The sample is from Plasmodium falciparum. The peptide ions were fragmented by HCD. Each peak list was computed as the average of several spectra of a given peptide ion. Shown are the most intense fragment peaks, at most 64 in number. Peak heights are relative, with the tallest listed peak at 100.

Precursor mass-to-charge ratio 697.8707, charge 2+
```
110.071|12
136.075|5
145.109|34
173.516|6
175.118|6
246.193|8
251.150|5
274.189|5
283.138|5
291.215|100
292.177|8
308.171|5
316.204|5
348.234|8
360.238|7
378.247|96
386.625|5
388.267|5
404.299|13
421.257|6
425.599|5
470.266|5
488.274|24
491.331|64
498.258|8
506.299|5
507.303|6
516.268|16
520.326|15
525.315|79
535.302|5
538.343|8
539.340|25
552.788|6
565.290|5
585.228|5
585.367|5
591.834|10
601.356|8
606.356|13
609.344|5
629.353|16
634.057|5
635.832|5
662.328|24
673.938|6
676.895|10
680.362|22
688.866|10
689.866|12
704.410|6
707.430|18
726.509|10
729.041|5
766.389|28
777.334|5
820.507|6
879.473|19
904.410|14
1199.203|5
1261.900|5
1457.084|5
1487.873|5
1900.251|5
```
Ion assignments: imm. H at 110.071, intact tag at 145.109, y1-NH3+ at 274.189, y1+ at 291.215, b1+ at 292.177, y2+ at 404.299, a3+ at 488.274, y3+ at 491.331, b3-H2O+ at 498.258, b3+ at 516.268, a4+ at 601.356, y4+ at 606.356, b4+ at 629.353, parent-H2O++ at 688.866, y5+ at 766.389, y6+ at 879.473, b6+ at 904.410
First choice: (itraq4)-FSHLC(cam)DSLK(itraq4) (99%)
Modifications: an iTRAQ 4-plex tag on the N-terminus, carbamidomethylation on C5 and an iTRAQ 4-plex tag on K9
Chemical formula: C56[13C]6H99N15[15N]2O17S
Explained intensity: 43%
Stretches of unproven order: S2-H3